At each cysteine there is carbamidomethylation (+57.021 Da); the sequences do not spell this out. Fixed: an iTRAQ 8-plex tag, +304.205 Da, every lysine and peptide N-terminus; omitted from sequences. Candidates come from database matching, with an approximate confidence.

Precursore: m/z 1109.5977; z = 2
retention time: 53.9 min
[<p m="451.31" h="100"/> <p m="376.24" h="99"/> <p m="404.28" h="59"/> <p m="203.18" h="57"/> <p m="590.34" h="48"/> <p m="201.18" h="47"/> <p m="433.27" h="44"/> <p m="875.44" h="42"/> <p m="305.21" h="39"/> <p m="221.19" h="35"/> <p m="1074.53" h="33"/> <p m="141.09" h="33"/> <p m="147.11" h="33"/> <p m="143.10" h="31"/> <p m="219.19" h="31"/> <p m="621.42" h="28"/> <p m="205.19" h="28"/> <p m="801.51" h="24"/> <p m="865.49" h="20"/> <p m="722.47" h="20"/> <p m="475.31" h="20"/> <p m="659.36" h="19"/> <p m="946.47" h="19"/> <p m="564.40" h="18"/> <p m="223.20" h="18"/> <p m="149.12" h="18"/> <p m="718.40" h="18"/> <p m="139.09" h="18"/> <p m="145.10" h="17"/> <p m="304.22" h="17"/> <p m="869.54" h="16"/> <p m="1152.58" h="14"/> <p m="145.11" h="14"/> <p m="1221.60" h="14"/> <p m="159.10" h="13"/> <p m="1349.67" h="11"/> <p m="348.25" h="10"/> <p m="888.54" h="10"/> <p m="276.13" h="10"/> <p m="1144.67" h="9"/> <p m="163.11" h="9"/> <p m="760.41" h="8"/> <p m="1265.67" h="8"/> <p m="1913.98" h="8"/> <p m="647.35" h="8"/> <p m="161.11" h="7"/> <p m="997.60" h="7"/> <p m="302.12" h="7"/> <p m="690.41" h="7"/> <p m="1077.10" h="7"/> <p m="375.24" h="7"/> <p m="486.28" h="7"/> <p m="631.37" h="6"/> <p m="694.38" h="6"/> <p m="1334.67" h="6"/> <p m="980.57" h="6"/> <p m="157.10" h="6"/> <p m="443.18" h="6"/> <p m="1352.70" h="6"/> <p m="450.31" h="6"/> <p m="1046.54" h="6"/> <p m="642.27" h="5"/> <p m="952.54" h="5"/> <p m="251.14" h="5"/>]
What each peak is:
y(1) +K	451.31
y(2) +I	564.40
y(3) +G	621.42
y(4) +T	722.47
y(5) +F	869.54
y(6) +Q	997.60
y(7) +F	1144.67
b(1) +A	376.24
b(2) +G	433.27
b(4) +PE	659.36
b(5) +T	760.41
b(6) +D	875.44
b(7) +A	946.47
b(8) +Q	1074.53
b(9) +F	1221.60
b(10) +Q	1349.67
y(6)-NH3	980.57
a(1)	348.25
a(4)	631.37
a(8)	1046.54
internal PETD	443.18
internal PETDAQ	642.27
First choice: AGPETDAQFQFTGIK
How sure: confident
From protein: ATP synthase membrane subunit k (ATP5MK, A0A4X1TN07)
Protein positions: 2-16
Organism: Sus scrofa
Measured neutral mass: 2217.181 Da

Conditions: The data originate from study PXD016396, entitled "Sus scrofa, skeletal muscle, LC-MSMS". This one is from Sus scrofa domesticus. Sample details: run type: fraction series; strain: Duroc x Landrace x Large White crossbred; material: longissimus dorsi skeletal muscle; multiplexed diets: control (1.31% lysine), lysine deficiency (0.83% lysine), lysine rescue, pooled reference; fraction: 14. The proteins had been digested by trypsin. Fragmentation: HCD; instrument: Orbitrap Fusion.